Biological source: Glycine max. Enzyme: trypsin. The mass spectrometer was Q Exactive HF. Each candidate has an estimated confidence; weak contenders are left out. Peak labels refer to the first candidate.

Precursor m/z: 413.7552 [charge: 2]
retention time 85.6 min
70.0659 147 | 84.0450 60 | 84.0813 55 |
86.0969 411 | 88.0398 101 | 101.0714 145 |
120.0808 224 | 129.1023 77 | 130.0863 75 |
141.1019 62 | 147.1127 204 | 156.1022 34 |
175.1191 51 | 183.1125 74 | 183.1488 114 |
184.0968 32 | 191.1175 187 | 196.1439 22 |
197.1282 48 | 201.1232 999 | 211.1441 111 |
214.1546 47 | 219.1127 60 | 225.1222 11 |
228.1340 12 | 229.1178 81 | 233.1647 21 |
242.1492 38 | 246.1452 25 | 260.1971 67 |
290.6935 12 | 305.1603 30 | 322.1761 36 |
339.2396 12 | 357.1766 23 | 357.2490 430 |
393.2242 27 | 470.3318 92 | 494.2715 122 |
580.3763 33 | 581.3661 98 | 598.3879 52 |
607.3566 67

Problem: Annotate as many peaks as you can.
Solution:
m/z 147.1127: y1
m/z 260.1971: y2
m/z 357.2490: y3
m/z 470.3318: y4
m/z 598.3879: y5
m/z 229.1178: b2
m/z 357.1766: b3
m/z 129.1023: y1-H2O
m/z 130.0863: y1-NH3
m/z 339.2396: y3-H2O
m/z 581.3661: y5-NH3
m/z 88.0398: a1
m/z 201.1232: a2
m/z 183.1488: int(LP-CO)
m/z 211.1441: int(LP)
m/z 214.1546: int(LQ-CO)
m/z 242.1492: int(LQ)
m/z 70.0659: P immonium
m/z 84.0450: Q-NH3 immonium
m/z 84.0813: K-NH3 immonium
m/z 86.0969: L/I immonium
m/z 101.0714: Q immonium

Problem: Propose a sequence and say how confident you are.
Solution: DLQLPLK
How sure: almost certain, 99%

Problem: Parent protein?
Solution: 16 kDa subunit of oxygen evolving system of photosystem II (GLYMA_07G112000, I1KJL7), residues 116 to 122 (other genes whose proteins hold it: 1).

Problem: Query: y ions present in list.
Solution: y1, y2, y3, y4 and y5.